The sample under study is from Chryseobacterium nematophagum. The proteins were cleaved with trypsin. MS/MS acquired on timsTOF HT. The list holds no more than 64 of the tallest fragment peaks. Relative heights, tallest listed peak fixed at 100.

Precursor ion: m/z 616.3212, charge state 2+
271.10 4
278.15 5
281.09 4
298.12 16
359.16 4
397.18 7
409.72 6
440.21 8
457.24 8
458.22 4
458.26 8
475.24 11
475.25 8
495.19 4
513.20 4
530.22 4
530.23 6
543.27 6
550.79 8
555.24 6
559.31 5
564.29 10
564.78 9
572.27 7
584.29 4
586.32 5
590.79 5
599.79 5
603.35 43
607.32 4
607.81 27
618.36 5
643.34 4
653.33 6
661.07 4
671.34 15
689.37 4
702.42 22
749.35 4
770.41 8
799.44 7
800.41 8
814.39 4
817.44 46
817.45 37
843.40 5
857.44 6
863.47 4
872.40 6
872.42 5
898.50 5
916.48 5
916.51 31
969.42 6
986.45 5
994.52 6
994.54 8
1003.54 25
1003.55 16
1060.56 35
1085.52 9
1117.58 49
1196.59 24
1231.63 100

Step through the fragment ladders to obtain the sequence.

The neutral mass of the precursor (m/z 616.3212, 2+) is 1230.628 Da.

The y ladder begins at 19.018 (water plus a proton) and is read from the C-terminus:
y? 475.25: +456.23 = a stretch that the mass alone does not identify
y? 603.35: +128.10 = K
y? 702.42: +99.07 = V
y? 817.44: +115.02 = D
y? 916.51: +99.07 = V
y? 1003.54: +87.03 = S
y? 1060.56: +57.02 = G
y? 1117.58: +57.02 = G
Gap between the last y ion and the whole peptide (MH+): 114.06 = N

In the b series, reading runs from the N-terminus and begins at a proton (1.007):
b? 530.22: +529.21 = a stretch that the mass alone does not identify
b? 872.42: +342.20 = possibly R + W (order not shown)
b? 986.45: +114.03 = N
b? 1085.52: +99.07 = V
Difference between MH+ less water and the last b ion: 128.10 = K

Across the two ladders, b 872.42 to the complement of y 475.25: 115.03 = D

The peptide that matches is NGGSVDVKDNVK, with a calculated mass of 1230.620 Da.

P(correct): 99%
Fragment ions: 1231.63 precursor; 1117.58 y(11); 817.44 y(7); 603.35 y(5); 1060.56 y(10); 916.51 y(8); 607.81 precursor-NH3^2; 1003.54 y(9); 702.42 y(6); 298.12 b(4)-H2O; 1085.52 b(11); 475.25 y(4); 800.41 y(7)-NH3; 457.24 y(4)-H2O; 397.18 b(5)-H2O; 799.44 y(7)-H2O; 543.27 b(11)^2; 969.42 b(10)-NH3; 898.50 y(8)-H2O; 586.32 y(5)-NH3; 872.42 b(9); 986.45 b(10); 458.22 y(4)-NH3; 359.16 int. GSVD; 607.32 precursor-H2O^2; 530.22 b(6); 513.20 b(6)-NH3